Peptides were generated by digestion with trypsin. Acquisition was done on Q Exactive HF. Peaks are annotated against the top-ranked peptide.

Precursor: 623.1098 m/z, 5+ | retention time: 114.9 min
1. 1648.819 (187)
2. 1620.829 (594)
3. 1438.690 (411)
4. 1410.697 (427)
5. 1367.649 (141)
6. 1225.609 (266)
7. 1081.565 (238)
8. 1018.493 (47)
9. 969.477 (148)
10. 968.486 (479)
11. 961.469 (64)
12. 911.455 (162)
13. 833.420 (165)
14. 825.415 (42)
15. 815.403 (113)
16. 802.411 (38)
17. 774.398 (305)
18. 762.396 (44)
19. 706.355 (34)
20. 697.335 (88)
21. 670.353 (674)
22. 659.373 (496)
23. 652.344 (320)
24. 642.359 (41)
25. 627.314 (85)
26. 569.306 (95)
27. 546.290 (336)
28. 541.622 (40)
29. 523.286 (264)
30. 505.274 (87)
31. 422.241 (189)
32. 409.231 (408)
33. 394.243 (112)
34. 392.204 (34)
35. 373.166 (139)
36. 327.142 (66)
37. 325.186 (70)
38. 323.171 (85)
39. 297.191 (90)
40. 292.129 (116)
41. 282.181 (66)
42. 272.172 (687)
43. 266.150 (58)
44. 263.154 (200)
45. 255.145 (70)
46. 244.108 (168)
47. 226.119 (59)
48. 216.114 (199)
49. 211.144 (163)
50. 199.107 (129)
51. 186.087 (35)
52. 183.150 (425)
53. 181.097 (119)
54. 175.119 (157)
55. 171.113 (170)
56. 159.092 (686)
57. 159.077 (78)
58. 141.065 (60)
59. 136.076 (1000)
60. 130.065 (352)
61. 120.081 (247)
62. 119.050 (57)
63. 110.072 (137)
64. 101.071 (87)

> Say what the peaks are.
136.076: immonium Y; 272.172: y2; 159.092: immonium W; 1620.829: y15; 659.373: y5; 968.486: y8; 1410.697: y13; 183.150: PI-CO internal; 409.231: y3; 546.290: y4; 774.398: y6; 1225.609: y11; 120.081: immonium F; 1081.565: y9; 216.114: GW-CO internal; 422.241: PPAGV internal; 171.113: LG internal; 244.108: GW internal; 211.144: PI internal; 911.455: y7; 175.119: y1; 110.072: immonium H; 199.107: TP internal; 181.097: TP-H2O internal; 292.129: YQ internal; 569.306: PPAGVF internal; 697.335: y13-NH3++; 101.071: immonium Q; 323.171: PPAG internal; 159.077: SA internal; 255.145: y2-NH3; 325.186: PAGV internal; 282.181: PIA internal; 141.065: SA-H2O internal; 226.119: PAG internal; 266.150: PPA internal; 762.396: y14++; 802.411: y15-NH3++; 186.087: QG internal; 392.204: y3-NH3

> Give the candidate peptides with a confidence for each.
{"[+28.0313]-TPPAGVFYQGWSATPIANGSLGHDIHHPR": "90%"}

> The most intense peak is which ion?
The peak at m/z 136.076 is the ion immonium Y, which here means the immonium ion of tyrosine.

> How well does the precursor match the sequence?
theoretical_mz=623.1168; error=-11.2 ppm.

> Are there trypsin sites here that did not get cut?
No.